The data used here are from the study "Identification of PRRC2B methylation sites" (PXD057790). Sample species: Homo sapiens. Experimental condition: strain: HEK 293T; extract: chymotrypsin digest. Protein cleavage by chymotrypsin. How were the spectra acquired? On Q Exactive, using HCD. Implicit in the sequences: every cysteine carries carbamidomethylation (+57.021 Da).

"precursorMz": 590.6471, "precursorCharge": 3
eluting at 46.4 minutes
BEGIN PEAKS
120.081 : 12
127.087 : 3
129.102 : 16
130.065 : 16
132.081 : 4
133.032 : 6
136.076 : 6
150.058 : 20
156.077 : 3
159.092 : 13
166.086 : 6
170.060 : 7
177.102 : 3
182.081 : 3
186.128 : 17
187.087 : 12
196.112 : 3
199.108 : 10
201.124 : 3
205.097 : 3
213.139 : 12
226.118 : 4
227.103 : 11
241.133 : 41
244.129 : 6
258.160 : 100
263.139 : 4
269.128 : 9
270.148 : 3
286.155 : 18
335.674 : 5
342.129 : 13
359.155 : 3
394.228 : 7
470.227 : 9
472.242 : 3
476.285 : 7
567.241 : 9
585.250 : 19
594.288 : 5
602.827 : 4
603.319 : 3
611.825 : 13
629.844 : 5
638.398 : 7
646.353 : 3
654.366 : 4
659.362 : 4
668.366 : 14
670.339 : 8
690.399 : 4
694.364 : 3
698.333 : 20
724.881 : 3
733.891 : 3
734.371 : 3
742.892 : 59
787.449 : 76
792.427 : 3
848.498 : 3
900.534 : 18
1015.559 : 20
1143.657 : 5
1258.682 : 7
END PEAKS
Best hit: WVPEDKDIPARVTLM
Probability correct: 99%
Modified residues: none | Molecular formula: C80H128N20O23S | Error: +0.7 ppm | Cleavages seen: 11 of 14 | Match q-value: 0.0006 | From protein: Eukaryotic translation initiation factor 3 subunit B (EIF3B, P55884) | Location: 482-496 | Organism: Homo sapiens | Neutral mass: 1768.919 Da | Termini: one end was not made by the enzyme | Order taken from the database: A10-T13
Fragment assignments: 150.058 [y1 +M]; 263.139 [y2 +L]; 690.399 [y6]; 787.449 [y7 +P]; 394.228 [y7 2+]; 900.534 [y8 +I]; 1015.559 [y9 +D]; 1143.657 [y10 +K]; 1258.682 [y11 +D]; 629.844 [y11 2+]; 694.364 [y12 2+ +E]; 742.892 [y13 2+ +P]; 792.427 [y14 2+ +V]; 286.155 [b2 +WV]; 733.891 [y13-H2O 2+]; 258.160 [a2]; 199.108 [internal-PE-CO]; 201.124 [internal-VT]; 227.103 [internal-PE]; 244.129 [internal-DK]; 342.129 [internal-PED]; 359.155 [internal-DKD]; 470.227 [internal-PEDK]; 472.242 [internal-DKDI]; 585.250 [internal-PEDKD]; 638.398 [internal-PARVTL]; 698.333 [internal-PEDKDI]; 159.092 [immonium W]